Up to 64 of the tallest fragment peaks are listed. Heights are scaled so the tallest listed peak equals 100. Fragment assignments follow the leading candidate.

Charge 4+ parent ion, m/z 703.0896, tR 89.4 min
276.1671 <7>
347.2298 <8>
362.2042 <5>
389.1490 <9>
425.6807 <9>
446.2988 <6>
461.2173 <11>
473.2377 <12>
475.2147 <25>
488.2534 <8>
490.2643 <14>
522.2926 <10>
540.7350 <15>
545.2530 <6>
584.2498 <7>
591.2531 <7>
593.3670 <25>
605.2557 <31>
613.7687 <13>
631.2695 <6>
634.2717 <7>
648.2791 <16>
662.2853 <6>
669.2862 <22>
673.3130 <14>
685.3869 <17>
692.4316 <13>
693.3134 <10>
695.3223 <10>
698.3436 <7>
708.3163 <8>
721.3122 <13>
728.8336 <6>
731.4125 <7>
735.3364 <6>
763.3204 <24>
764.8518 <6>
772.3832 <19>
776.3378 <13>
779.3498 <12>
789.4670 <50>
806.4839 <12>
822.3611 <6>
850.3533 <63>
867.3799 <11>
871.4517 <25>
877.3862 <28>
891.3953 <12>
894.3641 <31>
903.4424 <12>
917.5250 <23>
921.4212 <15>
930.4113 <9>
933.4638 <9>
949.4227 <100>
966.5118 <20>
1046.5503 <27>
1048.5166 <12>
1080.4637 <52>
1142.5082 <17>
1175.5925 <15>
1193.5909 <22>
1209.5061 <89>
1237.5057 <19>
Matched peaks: 347.2298: y3 +TVK | 446.2988: y4 +V | 593.3670: y5 +F | 692.4316: y6 +V | 806.4839: y7 +N | 966.5118: y8 +C(+57.02) | 708.3163: b7 | 779.3498: b8 +A | 894.3641: b9 +D | 728.8336: b14(2+)
Call: NPSHSNAADKTFGEATTNC(+57.02)NVFVTVK, probability 90%
Mass error: +5.5 ppm; Precursor neutral mass: 2808.329 Da; Order not fixed by the main ion series: N1-A7, K10-E14, A15-N18, T24-K26

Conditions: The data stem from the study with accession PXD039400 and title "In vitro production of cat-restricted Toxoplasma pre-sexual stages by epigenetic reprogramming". The study's record names Homo sapiens and Toxoplasma gondii RH. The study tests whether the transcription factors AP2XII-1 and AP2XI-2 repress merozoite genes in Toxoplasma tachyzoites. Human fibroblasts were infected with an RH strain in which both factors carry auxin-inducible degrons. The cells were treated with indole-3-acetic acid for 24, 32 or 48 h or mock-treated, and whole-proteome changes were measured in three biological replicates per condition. The sample: strain: RH AP2XII-1 mAID / AP2XI-2 mAID; material: infected human foreskin fibroblast cells; genotype: AP2XII-1 and AP2XI-2 conditional double knockdown (auxin-inducible degron); treatment: indole-3-acetic acid (AP2 depletion); time: 48 h; medium: DMEM with 10% fetal bovine serum. The enzyme used for digestion was trypsin. Acquisition instrument: Q Exactive HF.